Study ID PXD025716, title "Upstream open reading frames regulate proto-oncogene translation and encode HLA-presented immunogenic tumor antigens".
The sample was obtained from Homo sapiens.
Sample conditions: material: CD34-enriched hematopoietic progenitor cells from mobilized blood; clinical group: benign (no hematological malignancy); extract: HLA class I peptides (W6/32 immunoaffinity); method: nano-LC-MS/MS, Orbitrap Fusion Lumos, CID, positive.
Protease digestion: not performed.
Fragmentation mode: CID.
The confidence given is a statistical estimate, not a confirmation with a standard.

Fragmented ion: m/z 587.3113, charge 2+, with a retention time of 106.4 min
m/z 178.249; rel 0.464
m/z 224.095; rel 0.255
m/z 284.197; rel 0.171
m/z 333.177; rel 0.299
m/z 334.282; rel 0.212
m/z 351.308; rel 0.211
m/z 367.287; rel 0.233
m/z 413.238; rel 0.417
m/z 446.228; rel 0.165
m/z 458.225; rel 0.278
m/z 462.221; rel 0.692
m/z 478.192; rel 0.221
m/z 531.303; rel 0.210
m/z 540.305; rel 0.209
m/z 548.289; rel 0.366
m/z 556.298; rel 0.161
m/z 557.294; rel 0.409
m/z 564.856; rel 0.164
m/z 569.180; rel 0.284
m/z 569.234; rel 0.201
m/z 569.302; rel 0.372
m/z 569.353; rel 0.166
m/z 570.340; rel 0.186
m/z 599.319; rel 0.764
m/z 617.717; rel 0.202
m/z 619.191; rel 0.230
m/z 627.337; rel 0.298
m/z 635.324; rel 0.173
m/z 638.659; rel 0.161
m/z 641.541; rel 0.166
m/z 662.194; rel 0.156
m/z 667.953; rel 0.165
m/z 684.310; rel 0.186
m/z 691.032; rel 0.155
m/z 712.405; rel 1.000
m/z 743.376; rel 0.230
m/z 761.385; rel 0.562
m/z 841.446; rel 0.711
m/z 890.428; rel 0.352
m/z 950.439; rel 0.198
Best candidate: GLIEWLENTV (0.99)
Mods: none | Formula: C54H84N12O17 | Share of listed intensity explained: 49% | Bond coverage: 5 of 9 | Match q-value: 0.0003 | Protein's organism: Homo sapiens
Identified fragments:
284.197  b3
333.177  y3
413.238  b4
458.225  internal LENT
462.221  y4
557.294  y5-H2O
599.319  b5
712.405  b6
743.376  y6-H2O
761.385  y6
841.446  b7
890.428  y7